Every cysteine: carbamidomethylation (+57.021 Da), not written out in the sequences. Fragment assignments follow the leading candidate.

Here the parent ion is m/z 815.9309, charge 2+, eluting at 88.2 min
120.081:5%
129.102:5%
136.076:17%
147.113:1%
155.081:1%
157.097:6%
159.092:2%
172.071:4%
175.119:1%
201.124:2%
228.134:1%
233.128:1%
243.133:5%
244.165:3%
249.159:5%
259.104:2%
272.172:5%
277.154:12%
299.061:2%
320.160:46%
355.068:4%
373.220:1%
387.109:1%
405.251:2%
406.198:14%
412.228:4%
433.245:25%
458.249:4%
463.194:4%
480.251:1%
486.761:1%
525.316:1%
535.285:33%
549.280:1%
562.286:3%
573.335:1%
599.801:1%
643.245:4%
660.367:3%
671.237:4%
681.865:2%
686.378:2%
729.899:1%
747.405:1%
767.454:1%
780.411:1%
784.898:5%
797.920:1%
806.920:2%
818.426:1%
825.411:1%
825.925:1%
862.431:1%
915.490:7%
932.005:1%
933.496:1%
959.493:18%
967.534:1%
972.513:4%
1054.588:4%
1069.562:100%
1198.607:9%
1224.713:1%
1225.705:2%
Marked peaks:
mz,ion
175.119,y1 +R
272.172,y2 +P
373.220,y3 +T
573.335,y5 +SL
660.367,y6 +S
747.405,y7 +S
915.490,y9 +PA
458.249,y9 2+
972.513,y10 +G
486.761,y10 2+
1069.562,y11 +P
535.285,y11 2+
1198.607,y12 +E
599.801,y12 2+
157.097,b1 +[+43.0058]-I
320.160,b2 +Y
433.245,b3 +L
562.286,b4 +E
129.102,a1
405.251,a3
806.920,precursor-H2O 2+
155.081,int(PG)
201.124,int(SL)
243.133,int(LE)
249.159,int(YL-CO)
277.154,int(YL)
406.198,int(YLE)
136.076,Imm-Y
Peptide matches:
#1 [+43.0058]-IYLEPGPASSSLTPR | 0.90
Modified residues: carbamylation on the N-terminus
Calculated mass: 1629.8362 Da
Mass error: +6.7 ppm
Backbone bonds with an ion: 12 of 14
Protein match: B-cell lymphoma/leukemia 11B (BCL11B, Q9C0K0)
Location: 248-262
Precursor neutral mass: 1629.847 Da

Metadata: The sample comes from Homo sapiens. Experimental condition: strain: U2OS; treatment: untreated; time: 0 h; extract: His10-SUMO-2 conjugate purification (denaturing). Protease: trypsin. How were the ions fragmented? By HCD.